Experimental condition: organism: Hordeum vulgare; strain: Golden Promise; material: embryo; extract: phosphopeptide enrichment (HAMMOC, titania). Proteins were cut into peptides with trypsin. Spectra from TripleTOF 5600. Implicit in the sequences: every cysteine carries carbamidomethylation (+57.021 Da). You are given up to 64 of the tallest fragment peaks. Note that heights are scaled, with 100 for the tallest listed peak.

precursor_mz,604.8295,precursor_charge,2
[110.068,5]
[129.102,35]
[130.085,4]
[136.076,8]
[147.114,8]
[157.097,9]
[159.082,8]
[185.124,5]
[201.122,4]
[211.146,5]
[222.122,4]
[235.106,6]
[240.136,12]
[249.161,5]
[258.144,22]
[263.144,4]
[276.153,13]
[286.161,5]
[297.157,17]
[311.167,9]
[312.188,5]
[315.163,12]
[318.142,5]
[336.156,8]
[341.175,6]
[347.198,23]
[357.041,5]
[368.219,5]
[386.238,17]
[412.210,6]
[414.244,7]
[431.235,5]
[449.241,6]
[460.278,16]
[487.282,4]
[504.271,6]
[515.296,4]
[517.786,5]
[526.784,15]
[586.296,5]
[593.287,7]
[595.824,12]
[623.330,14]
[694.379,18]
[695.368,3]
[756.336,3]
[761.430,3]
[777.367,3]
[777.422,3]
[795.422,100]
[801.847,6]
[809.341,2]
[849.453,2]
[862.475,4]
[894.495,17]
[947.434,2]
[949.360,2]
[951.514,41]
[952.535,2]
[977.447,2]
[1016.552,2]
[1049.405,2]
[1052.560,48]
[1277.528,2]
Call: GVTGVTAYIAEK (99%)
Precursor mass error: -0.3 ppm; Intensity explained: 75%; Backbone bonds with an ion: 10 of 11; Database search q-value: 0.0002; Order not shown by the fragments: G1-V2
Matched peaks: 795.422 -> y7, 1052.560 -> y10, 951.514 -> y9, 129.102 -> a2, 347.198 -> y3, 258.144 -> b3, 694.379 -> y6, 894.495 -> y8, 297.157 -> b4-H2O, 460.278 -> y4, 526.784 -> y10 2+, 623.330 -> y5, 276.153 -> y2, 315.163 -> b4, 595.824 -> parent-H2O 2+, 240.136 -> b3-H2O, 157.097 -> b2, 136.076 -> Y immonium, 147.114 -> y1, 336.156 -> internal TAY, 235.106 -> internal AY, 449.241 -> internal TAYI, 318.142 -> internal TAY-H2O, 517.786 -> y10-H2O 2+, 201.122 -> internal VT, 130.085 -> y1-NH3, 862.475 -> b9, 777.422 -> y7-H2O